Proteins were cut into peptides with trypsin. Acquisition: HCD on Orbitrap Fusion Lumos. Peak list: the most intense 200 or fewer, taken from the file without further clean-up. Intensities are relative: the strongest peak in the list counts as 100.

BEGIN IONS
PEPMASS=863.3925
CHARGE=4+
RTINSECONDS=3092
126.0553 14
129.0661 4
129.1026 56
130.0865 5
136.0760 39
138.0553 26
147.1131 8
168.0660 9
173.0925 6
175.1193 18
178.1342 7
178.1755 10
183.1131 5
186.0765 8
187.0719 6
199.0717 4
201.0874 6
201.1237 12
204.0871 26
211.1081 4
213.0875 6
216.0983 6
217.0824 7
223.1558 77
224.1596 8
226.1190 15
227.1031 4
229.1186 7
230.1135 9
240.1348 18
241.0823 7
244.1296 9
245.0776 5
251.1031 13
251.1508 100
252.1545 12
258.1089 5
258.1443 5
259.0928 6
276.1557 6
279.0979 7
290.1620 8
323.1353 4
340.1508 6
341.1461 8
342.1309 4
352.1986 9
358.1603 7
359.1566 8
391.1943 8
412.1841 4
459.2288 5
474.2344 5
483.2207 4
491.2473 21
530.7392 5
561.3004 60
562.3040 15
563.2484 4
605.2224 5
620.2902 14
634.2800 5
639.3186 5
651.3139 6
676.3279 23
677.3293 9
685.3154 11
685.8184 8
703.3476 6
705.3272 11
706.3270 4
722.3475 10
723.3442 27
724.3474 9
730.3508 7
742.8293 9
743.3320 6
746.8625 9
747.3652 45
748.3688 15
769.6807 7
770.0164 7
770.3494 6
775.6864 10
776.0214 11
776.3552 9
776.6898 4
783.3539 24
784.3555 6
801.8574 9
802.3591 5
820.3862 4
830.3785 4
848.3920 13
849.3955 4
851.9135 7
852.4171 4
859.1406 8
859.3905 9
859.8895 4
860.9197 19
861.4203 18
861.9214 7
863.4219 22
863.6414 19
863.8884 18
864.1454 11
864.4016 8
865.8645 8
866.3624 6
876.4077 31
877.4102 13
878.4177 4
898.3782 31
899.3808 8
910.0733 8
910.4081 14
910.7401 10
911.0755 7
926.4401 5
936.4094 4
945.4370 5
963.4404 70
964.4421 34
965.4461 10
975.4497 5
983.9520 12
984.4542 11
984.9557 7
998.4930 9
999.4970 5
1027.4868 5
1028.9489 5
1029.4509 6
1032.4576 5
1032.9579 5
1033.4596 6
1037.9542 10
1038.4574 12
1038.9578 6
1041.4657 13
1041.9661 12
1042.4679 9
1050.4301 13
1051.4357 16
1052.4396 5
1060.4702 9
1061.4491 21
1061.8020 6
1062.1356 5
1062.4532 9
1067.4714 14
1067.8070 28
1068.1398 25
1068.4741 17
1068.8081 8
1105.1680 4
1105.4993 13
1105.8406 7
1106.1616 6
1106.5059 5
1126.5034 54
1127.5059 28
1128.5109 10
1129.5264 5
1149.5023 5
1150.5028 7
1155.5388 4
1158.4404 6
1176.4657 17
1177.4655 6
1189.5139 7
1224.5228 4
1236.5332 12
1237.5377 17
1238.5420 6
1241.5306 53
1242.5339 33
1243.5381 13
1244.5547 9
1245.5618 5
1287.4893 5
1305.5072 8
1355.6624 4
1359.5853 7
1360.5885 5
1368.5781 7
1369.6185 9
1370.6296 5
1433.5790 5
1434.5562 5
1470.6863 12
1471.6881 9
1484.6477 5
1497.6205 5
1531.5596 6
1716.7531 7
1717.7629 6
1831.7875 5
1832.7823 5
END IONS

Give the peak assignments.
y1 = 175.1193, y3 = 391.1943, y5 = 561.3004, y6 = 676.3279, y7 = 747.3652, y8 = 876.4077, y9 = 963.4404, y10 = 1126.5034, y11 = 1241.5306, y12 = 1369.6185, y12^2 = 685.3154, y13 = 1484.6477, y13^2 = 742.8293, y15^2 = 865.8645, y24^3 = 910.0733, y28^3 = 1067.4714, y29^3 = 1105.1680, b2 = 251.1508, b3 = 352.1986, b6 = 723.3442, b11^2 = 639.3186, b12^2 = 703.3476, b13^2 = 746.8625, b15^2 = 860.9197, b16^2 = 926.4401, b17^2 = 983.9520, b18^2 = 1041.4657, b20^3 = 775.6864, y4-NH3^2 = 244.1296, y9-H2O = 945.4370, b6-H2O = 705.3272, b15-H2O^2 = 851.9135, b18-H2O^2 = 1032.4576, a2 = 223.1558, p-NH3^4 = 859.1406, int. AE-CO = 173.0925, int. SL-H2O = 183.1131, int. AD = 187.0719, int. DT-H2O = 199.0717, int. AE = 201.0874, int. SL = 201.1237, int. QS = 216.0983, int. DT = 217.0824, int. LD = 229.1186, int. TQ = 230.1135, int. GLS-H2O = 240.1348, int. YS = 251.1031, int. EQ = 258.1089, int. GLS = 258.1443, int. DY = 279.0979, int. DDK = 359.1566, imm(Y) = 136.0760, a2 13C = 224.1596, b2 13C = 252.1545, y5 13C = 562.3040, y6 13C = 677.3293, y12^2 13C = 685.8184, b6-H2O 13C = 706.3270, b6 13C = 724.3474, y13^2 13C = 743.3320, y7 13C = 748.3688, b20^3 13C = 776.0214, b20^3 13C2 = 776.3552, b20^3 13C3 = 776.6898, b15-H2O^2 13C = 852.4171, p-NH3^4 13C = 859.3905, b15^2 13C = 861.4203, b15^2 13C2 = 861.9214, y15^2 13C = 866.3624, y8 13C = 877.4102, y8 13C2 = 878.4177, y24^3 13C = 910.4081, y24^3 13C2 = 910.7401, y24^3 13C3 = 911.0755, y9 13C = 964.4421, y9 13C2 = 965.4461, b17^2 13C = 984.4542, b17^2 13C2 = 984.9557, b18-H2O^2 13C = 1032.9579, b18-H2O^2 13C2 = 1033.4596, b18^2 13C = 1041.9661, b18^2 13C2 = 1042.4679, y28^3 13C = 1067.8070, y28^3 13C2 = 1068.1398, y28^3 13C3 = 1068.4741, y29^3 13C = 1105.4993, y29^3 13C2 = 1105.8406, y10 13C = 1127.5059, y10 13C2 = 1128.5109, y11 13C = 1242.5339, y11 13C2 = 1243.5381, y12 13C = 1370.6296

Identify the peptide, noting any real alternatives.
{"HLTQQDTRPAEQSLDMDDKDYSEADGLSER": 0.99}